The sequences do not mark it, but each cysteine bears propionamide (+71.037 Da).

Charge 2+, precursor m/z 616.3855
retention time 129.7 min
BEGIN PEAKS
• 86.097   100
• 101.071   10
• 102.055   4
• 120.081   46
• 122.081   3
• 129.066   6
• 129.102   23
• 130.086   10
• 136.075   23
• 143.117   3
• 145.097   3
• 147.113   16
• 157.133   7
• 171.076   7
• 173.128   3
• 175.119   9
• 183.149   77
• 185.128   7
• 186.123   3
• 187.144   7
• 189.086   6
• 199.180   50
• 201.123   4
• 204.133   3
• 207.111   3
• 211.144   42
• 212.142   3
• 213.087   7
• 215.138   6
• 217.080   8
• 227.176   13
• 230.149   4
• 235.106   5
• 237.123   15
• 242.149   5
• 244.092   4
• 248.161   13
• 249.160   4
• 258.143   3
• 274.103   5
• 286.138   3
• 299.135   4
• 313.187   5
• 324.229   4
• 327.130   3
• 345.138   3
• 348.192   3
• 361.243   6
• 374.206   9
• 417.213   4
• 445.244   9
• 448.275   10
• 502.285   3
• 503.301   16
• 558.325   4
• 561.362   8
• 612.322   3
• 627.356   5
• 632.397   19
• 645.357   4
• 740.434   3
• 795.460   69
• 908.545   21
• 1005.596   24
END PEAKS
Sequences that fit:
#1 LLPLYALSLTK | 0.99
Theoretical neutral mass: 1230.7588 Da | Precursor mass error: -1.9 ppm | Cleavages seen: 9 of 10
Ion assignments: 147.11 y1 +K; 248.16 y2 +T; 361.24 y3 +L; 448.28 y4 +S; 561.36 y5 +L; 632.40 y6 +A; 795.46 y7 +Y; 908.55 y8 +L; 1005.60 y9 +P; 503.30 y9++; 227.18 b2 +LL; 324.23 b3 +P; 129.10 y1-H2O; 130.09 y1-NH3; 230.15 y2-H2O; 199.18 a2; 157.13 AL-CO internal; 173.13 LS-CO internal; 183.15 LP-CO internal; 185.13 AL internal; 187.14 LT-CO internal; 201.12 LS internal; 207.11 YA-CO internal; 211.14 LP internal; 215.14 LT internal; 235.11 YA internal; 348.19 LYA internal; 374.21 PLY internal; 445.24 PLYA internal; 558.33 PLYAL internal; 645.36 PLYALS internal; 86.10 imm(L/I); 136.08 imm(Y)

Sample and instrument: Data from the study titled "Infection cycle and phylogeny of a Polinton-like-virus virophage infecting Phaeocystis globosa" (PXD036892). Experimental condition: method: Q Exactive HF. Protein digestion was performed with trypsin. Tandem mass spectra were obtained by HCD.